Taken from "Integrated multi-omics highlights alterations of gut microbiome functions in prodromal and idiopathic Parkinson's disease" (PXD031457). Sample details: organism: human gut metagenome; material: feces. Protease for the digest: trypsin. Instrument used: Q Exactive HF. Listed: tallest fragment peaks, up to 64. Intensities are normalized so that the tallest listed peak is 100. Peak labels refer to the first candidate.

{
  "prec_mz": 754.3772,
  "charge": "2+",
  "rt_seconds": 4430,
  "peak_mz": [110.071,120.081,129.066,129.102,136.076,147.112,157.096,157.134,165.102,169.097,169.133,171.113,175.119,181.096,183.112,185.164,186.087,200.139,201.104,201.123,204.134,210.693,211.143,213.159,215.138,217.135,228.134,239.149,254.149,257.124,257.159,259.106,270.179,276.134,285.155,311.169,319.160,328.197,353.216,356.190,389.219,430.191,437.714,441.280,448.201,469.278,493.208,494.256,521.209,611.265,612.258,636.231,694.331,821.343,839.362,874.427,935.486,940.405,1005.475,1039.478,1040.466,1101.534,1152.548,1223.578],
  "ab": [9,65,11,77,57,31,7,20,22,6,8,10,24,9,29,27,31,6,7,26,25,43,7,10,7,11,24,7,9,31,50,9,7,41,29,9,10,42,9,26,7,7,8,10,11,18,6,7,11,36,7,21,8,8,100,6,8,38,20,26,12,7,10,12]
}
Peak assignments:
147.112  y1 +K
204.134  y2 +G
319.160  y3 +D
448.201  y4 +E
611.265  y5 +Y
839.362  y7 +PM
940.405  y8 +T
1039.478  y9 +V
1152.548  y10 +I
1223.578  y11 +A
129.066  b2 +GA
186.087  b3 +G
285.155  b4 +V
356.190  b5 +A
469.278  b6 +I
129.102  y1-H2O
430.191  y4-H2O
821.343  y7-H2O
257.159  a4
328.197  a5
441.280  a6
228.134  int(AGV)
493.208  int(TPMY)
521.209  int(PMYE)
636.231  int(PMYED)
136.076  Imm-Y
612.258  y5 isotope
1040.466  y9 isotope
Hits:
1) GAGVAIVTPMYEDGK | very high, 99%
PTMs: none
Molecular formula: C66H106N16O22S
Calculated monoisotopic mass: 1506.7388 Da
Precursor mass error: +0.7 ppm
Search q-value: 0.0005